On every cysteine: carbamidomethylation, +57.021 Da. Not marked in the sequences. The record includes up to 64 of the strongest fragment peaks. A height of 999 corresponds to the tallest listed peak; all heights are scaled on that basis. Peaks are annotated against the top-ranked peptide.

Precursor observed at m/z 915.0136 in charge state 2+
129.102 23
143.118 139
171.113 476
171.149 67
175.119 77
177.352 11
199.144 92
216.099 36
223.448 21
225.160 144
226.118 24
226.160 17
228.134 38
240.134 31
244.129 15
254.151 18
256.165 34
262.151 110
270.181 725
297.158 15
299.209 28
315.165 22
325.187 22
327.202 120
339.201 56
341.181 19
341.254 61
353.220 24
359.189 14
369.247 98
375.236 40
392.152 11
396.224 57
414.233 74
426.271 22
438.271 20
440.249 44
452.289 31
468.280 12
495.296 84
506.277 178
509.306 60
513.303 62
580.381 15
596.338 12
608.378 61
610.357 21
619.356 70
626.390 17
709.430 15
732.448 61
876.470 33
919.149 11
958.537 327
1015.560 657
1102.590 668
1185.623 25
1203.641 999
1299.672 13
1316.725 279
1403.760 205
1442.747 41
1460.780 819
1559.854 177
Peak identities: [(175.119, "y1"), (262.151, "y2"), (375.236, "y3"), (506.277, "y4"), (619.356, "y5"), (732.448, "y6"), (958.537, "y8"), (1015.560, "y9"), (1102.590, "y10"), (1203.641, "y11"), (1316.725, "y12"), (1403.760, "y13"), (1460.780, "y14"), (1559.854, "y15"), (171.113, "b2"), (270.181, "b3"), (369.247, "b4"), (426.271, "b5"), (513.303, "b6"), (626.390, "b7"), (1185.623, "y11-H2O"), (495.296, "b6-H2O"), (608.378, "b7-H2O"), (709.430, "b8-H2O"), (143.118, "a2"), (341.254, "a4"), (171.149, "int(VV-CO)"), (199.144, "int(VV)"), (226.118, "int(VGS-H2O)"), (244.129, "int(VGS)"), (256.165, "int(VVG)")]
Putative peptide: AVVVGSLTSGPELIMLSR 99%
PTMs: none | Chemical formula: C80H141N21O25S | Intensity explained: 86% | Species: Nitrososphaera viennensis | Residues whose order the peaks leave open: A1-V2, P11-E12

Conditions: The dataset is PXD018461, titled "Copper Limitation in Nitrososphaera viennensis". Organism of origin: Nitrososphaera viennensis EN76. Sample details: strain: EN76; material: cells; treatment: copper limitation (TETA chelator); time: 13 days; extract: TRIzol protein extract. Protease used: trypsin. Instrument of acquisition: Q Exactive Plus. Where isotope peaks gave a fragment's charge, it was converted to its singly charged m/z.